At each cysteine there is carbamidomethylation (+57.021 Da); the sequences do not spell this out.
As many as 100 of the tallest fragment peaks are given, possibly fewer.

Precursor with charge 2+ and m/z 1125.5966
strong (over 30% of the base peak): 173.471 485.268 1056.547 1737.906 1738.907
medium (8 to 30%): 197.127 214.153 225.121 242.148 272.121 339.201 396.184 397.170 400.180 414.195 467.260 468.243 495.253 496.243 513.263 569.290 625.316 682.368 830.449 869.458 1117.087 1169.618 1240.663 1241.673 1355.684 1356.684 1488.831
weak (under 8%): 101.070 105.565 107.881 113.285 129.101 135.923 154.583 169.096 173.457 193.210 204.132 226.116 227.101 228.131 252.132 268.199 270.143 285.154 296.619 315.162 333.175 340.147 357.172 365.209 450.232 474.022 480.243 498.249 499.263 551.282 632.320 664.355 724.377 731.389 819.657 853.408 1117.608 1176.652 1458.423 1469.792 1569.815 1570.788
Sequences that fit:
1. QLDGVPATIDALPEVVEAVEGK, probability 99%
Mods: none | Monoisotopic mass: 2249.1791 Da | Error: -0.2 ppm | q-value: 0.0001 | From protein: (S)-2-hydroxy-acid oxidase (ROHU_007677, A0A498MC15) | Residues: 264-285 | Observed mass: 2249.179 Da | Residues whose order the peaks leave open: Q1-L2, P6-A7, T8-I9, P13-E14, E17-V19, G21-K22
Explained peaks:
1738.91 y17 isotope
1056.55 y10
1737.91 y17
485.27 y5-H2O
513.26 b5
414.20 b4
397.17 b4-NH3
1356.68 y13 isotope
869.46 y17^2+
214.15 a2
625.32 int PEVVEA
495.25 b5-H2O
496.24 b5-NH3
1355.68 y13
569.29 int PATIDA
396.18 b4-H2O
242.15 b2
272.12 int DGV
1169.62 y11
1241.67 y12 isotope
225.12 b2-NH3
1117.09 precursor-NH3^2+
830.45 y8
197.13 int VP
1240.66 y12
129.10 y1-H2O
731.39 y7
632.32 y6
498.25 int PATID
357.17 b3
169.10 int PA
101.07 a1
1569.82 y15
204.13 y2
315.16 y3-H2O
333.18 y3
340.15 b3-NH3
270.14 int PAT
227.10 int PE
252.13 int PAT-H2O

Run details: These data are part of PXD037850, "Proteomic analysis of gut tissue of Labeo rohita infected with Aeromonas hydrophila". The biological material was derived from Labeo rohita. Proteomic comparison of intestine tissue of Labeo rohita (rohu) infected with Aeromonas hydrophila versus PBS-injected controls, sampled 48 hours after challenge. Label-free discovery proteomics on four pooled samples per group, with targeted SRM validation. Sample conditions: material: intestine tissue; treatment: vehicle (PBS injection); time: 48 hours post infection. Digestion enzyme: trypsin. Recorded with HCD fragmentation (instrument: Orbitrap Fusion).